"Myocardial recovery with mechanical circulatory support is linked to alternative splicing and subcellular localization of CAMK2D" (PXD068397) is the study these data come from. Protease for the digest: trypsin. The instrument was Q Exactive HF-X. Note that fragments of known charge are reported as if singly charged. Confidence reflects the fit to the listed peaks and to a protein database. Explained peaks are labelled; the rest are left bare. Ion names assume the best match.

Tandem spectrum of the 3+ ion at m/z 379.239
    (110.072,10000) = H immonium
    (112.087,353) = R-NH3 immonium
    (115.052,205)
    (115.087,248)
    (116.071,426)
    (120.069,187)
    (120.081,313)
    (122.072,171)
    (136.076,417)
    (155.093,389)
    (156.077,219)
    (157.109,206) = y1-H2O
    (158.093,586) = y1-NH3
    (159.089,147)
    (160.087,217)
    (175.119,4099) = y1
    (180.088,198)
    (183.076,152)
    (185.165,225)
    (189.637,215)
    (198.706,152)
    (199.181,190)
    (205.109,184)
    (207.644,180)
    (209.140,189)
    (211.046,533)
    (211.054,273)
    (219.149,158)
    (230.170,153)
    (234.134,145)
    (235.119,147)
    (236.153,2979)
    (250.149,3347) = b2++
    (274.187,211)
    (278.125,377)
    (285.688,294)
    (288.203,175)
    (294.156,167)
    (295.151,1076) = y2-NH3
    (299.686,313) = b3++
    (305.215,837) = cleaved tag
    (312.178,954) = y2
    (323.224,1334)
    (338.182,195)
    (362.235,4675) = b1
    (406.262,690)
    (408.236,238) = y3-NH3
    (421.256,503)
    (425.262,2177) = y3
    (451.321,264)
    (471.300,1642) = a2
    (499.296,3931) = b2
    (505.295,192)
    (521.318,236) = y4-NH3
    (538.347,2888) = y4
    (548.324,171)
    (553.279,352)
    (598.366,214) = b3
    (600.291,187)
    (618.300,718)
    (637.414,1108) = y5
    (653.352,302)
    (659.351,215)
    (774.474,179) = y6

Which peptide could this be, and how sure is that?
- [TMTpro]-GHVLLHR | almost certain, 99%

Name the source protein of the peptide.
N(G),N(G)-dimethylarginine dimethylaminohydrolase 1 (DDAH1, O94760), residues 231 to 237.

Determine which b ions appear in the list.
b1, b2 and b3.

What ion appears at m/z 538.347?
The peak at m/z 538.347 comes from y4, that is, the last 4 residues (LLHR), charge 1+.

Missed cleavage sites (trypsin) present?
No, none.